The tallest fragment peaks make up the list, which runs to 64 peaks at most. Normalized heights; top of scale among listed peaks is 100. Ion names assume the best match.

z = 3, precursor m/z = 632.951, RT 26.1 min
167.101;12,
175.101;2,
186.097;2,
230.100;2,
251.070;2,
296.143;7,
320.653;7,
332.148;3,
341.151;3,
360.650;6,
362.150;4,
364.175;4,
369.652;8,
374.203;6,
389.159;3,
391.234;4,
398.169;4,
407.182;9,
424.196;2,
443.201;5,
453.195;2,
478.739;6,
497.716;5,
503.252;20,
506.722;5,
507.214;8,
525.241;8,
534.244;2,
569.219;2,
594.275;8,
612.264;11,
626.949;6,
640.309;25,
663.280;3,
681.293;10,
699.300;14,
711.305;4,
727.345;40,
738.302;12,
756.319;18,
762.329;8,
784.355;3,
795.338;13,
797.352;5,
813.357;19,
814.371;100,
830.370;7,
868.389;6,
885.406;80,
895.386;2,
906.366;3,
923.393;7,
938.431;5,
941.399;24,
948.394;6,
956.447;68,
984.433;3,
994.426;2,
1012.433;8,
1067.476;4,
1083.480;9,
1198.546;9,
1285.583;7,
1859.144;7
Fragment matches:
y7: 814.371
y8: 885.406
y9: 956.447
y6: 727.345
y5: 640.309
b9: 941.399
y4: 503.252
b8: 813.357
b7: 756.319
b6: 699.300
b8-H2O: 795.338
b7-H2O: 738.302
b5: 612.264
b6-H2O: 681.293
b8++: 407.182
y12: 1198.546
b11: 1083.480
b10: 1012.433
b4: 525.241
b7-H2O++: 369.652
b15++: 762.329
y13: 1285.583
b9-H2O: 923.393
y9++: 478.739
y8-NH3: 868.389
precursor-H2O+++: 626.949
b10++: 506.722
y9-H2O: 938.431
y7-NH3: 797.352
y8++: 443.201
b10-H2O++: 497.716
y6++: 364.175
b8-H2O++: 398.169
y10-NH3: 1067.476
b6-H2O++: 341.151
b10-H2O: 994.426
y10-NH3++: 534.244
b3: 424.196
Best match: [Carbamidomethyl]-HTQTSSGGQAASSHEQAR
Probability correct: 50%
Other contenders: H[Carbamidomethyl]TQTSSGGQAASSHEQAR (prob. 25%)
Positional isomers that this scan does not fully resolve.
Measured neutral mass: 1895.831 Da

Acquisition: Organism(s): Homo sapiens. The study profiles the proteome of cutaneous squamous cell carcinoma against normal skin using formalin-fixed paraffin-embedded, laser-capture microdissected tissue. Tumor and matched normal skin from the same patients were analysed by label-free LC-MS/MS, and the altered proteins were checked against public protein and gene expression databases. Sample conditions: material: skin tissue, formalin-fixed paraffin-embedded, laser-capture microdissected; clinical group: normal skin. The peptides result from digestion with trypsin. Instrument: LTQ Orbitrap.